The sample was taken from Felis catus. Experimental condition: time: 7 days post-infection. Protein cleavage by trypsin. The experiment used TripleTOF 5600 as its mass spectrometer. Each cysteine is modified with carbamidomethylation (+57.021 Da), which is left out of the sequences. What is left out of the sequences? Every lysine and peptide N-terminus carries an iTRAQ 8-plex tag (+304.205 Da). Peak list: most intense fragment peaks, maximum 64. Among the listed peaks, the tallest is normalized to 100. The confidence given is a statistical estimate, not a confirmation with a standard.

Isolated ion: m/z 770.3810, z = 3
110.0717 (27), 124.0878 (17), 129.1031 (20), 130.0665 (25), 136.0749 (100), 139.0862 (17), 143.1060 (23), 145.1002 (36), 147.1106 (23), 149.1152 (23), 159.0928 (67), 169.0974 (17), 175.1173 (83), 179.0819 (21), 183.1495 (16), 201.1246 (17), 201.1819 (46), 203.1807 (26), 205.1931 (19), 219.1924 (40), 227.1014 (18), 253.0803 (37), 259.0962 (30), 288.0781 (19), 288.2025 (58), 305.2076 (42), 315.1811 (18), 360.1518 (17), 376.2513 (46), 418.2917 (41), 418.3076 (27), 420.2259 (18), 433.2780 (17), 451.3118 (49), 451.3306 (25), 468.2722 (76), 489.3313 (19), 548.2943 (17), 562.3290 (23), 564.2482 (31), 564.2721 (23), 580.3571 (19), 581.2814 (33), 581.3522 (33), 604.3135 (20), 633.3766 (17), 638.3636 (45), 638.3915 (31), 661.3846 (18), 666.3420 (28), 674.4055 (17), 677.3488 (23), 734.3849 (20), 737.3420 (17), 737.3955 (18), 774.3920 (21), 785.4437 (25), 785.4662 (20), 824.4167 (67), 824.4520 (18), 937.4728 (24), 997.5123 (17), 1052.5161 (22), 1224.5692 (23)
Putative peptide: YIGFETANGDIFICTQR - very strong, 99%
Theoretical neutral mass: 2308.1465 Da
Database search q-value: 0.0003
From protein: leucine--tRNA ligase (LARS1, A0ABI7Y1U2)
Protein positions: 313-329
Neutral mass: 2308.121 Da
Order not fixed by the main ion series: E5-G9, C14-Q16
Peak identities: {"immonium Y": 136.0749, "y1": 175.1173, "b1": 468.2722, "y6": 824.4167, "intact tag": 305.2076, "b2": 581.3522, "y4": 564.2482, "b3": 638.3915, "b4": 785.4437, "y7": 937.4728, "y5": 677.3488, "y8": 1052.5161, "b6-H2O": 997.5123}